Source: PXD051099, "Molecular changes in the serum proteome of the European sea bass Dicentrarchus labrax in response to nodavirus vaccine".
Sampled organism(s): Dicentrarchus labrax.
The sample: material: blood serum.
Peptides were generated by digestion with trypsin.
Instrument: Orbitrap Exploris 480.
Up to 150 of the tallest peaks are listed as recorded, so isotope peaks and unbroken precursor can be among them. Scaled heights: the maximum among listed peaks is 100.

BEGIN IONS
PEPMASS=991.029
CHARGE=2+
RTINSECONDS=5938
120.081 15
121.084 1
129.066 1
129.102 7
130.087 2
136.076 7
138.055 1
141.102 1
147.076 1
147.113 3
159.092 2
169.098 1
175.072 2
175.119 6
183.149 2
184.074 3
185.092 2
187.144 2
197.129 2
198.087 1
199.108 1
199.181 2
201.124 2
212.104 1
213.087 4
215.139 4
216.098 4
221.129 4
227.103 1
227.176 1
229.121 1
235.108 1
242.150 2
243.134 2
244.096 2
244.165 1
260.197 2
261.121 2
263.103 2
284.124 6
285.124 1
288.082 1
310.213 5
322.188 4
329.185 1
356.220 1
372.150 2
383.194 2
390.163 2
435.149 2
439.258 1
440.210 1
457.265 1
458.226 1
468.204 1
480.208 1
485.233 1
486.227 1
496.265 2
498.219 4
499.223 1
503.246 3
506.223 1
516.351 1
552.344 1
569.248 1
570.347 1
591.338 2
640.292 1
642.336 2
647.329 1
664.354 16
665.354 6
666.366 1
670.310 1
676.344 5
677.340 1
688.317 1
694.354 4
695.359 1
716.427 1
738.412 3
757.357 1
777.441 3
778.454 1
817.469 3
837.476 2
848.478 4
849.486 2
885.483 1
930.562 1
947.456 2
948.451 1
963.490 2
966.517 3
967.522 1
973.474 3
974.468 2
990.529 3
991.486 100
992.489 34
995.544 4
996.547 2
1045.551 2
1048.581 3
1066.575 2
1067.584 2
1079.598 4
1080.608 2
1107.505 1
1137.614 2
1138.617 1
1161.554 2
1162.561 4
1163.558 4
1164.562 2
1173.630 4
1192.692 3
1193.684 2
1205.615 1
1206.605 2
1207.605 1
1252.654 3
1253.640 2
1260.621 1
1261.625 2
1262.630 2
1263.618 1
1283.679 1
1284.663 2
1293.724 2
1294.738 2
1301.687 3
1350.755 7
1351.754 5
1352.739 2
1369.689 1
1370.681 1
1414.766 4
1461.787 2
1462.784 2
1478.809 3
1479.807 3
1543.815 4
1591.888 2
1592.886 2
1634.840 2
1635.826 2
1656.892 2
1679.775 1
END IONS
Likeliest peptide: SSSQLQGTIIEVFTTELK
Estimated probability: 0.99
Modifications: none | Molecular formula: C87H145N21O31 | Share of listed intensity explained: 20% | Bond coverage: 13 of 17 | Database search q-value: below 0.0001 | Taxon: Dicentrarchus labrax | Precursor neutral mass: 1980.043 Da
Marked peaks:
- y1 +K, 147.113
- y2 +L, 260.197
- y5 +TTE, 591.338
- y6 +F, 738.412
- y7 +V, 837.476
- y8 +E, 966.517
- y9 +I, 1079.598
- y10 +I, 1192.692
- y11 +T, 1293.724
- y12 +G, 1350.755
- y13 +Q, 1478.809
- y14 +L, 1591.888
- b2 +SS, 175.072
- b4 +SQ, 390.163
- b5 +L, 503.246
- y1-H2O, 129.102
- y1-NH3, 130.087
- y13-NH3, 1461.787
- b3-H2O, 244.096
- b4-H2O, 372.150
- b5-H2O, 485.233
- b7-H2O, 670.310
- a2, 147.076
- internal SQL, 329.185
- internal IIE, 356.220
- internal TIIE, 457.265
- immonium F, 120.081
- immonium F M+1, 121.084
- y8 M+1, 967.522
- y9 M+1, 1080.608
- y11 M+1, 1294.738
- y12 M+1, 1351.754
- y13-NH3 M+1, 1462.784
- y13 M+1, 1479.807
- y14 M+1, 1592.886